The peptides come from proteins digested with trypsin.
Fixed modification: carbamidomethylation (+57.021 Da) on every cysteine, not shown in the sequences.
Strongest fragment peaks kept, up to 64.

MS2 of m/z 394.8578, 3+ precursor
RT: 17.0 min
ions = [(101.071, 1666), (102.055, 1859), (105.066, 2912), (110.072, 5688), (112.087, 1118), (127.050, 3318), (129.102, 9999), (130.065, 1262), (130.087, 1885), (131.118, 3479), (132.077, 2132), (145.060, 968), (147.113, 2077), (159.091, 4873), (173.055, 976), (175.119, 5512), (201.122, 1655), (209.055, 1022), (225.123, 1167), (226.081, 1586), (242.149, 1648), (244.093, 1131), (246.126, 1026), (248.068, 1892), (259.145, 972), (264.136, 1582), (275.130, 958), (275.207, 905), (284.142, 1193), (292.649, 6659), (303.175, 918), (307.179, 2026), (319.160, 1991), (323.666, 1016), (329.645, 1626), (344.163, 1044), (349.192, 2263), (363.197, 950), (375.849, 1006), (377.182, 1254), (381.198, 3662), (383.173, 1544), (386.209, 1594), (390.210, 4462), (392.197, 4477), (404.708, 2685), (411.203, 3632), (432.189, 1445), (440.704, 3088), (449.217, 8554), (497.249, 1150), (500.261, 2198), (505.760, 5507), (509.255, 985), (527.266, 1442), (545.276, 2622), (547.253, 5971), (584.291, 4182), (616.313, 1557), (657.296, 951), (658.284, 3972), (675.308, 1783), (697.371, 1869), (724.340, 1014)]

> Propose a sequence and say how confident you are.
NQNELGHSQR
ID confidence: almost certain

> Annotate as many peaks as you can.
175.119 is y1 | 303.175 is y2 | 390.210 is y3 | 527.266 is y4 | 264.136 is y4++ | 584.291 is y5 | 292.649 is y5++ | 697.371 is y6 | 349.192 is y6++ | 440.704 is b8++ | 509.255 is y4-H2O | 404.708 is y7-H2O++ | 226.081 is b2-NH3 | 432.189 is b8-NH3++ | 101.071 is imm Q | 102.055 is imm E | 110.072 is imm H | 112.087 is imm R-NH3

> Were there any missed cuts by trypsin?
Missed cleavages: none.